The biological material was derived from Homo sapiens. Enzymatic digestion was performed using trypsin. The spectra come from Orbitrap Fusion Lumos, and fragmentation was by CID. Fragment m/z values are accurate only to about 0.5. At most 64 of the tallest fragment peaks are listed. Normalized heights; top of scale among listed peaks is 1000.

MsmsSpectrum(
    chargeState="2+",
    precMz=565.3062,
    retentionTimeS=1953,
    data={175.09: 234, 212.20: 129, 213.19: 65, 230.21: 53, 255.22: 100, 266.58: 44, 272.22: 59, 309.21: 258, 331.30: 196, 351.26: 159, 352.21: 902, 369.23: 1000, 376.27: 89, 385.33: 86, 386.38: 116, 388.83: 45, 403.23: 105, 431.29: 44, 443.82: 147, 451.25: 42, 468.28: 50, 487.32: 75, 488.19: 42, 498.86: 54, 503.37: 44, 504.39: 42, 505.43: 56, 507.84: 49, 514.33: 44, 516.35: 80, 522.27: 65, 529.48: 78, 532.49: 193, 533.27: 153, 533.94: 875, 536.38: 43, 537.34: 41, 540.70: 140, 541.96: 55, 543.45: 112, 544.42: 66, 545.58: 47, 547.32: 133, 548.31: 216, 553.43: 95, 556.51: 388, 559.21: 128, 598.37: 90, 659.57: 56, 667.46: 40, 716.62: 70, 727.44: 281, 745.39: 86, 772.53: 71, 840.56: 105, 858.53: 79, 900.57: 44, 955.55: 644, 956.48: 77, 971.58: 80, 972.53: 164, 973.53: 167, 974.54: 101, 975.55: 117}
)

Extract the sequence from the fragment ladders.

The precursor ion at m/z 565.3062 carries charge 2+, so its neutral mass is 1128.598 Da.

Reading the y ions from the C-terminus, with water plus a proton (19.018) as the start:
y1 175.09: +156.07 = R
y2 272.22: +97.13 = P
y3 385.33: +113.11 = L/I
y4 514.33: +129.00 = E
y6 772.53: +258.20 = tentatively E + E
Mass difference, last y ion to MH+: 357.08 = Q with the terminal +229.16

Stepping through the b ions from the N-terminus, beginning from a proton (1.007):
b2 487.32: +486.31 = possibly A + W, or C(+57.02) + P, or E + Q, or R + T, after taking off the terminal +229.16
b4 745.39: +258.07 = tentatively E + E
b5 858.53: +113.14 = L/I
b6 955.55: +97.02 = P
MH+ minus water minus the last b ion: 156.04 = R

Joining the ladders at b 487.32 and y 772.53: 129.24 = E
Joining the ladders at b 487.32 and y 514.33: 128.96 = E

The peptide matched here is (tmt)-QEEELPR; its mass is calculated as 1128.598 Da. Caveat: nothing in these steps tells L from I.

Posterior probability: 0.98
Ions assigned:
* 175.09 = y1
* 255.22 = y2-NH3
* 272.22 = y2
* 385.33 = y3
* 487.32 = b2
* 514.33 = y4
* 556.51 = prec-H2O^2
* 598.37 = b3-H2O
* 727.44 = b4-H2O
* 745.39 = b4
* 772.53 = y6
* 840.56 = b5-H2O
* 858.53 = b5
* 955.55 = b6
* 956.48 = b6+i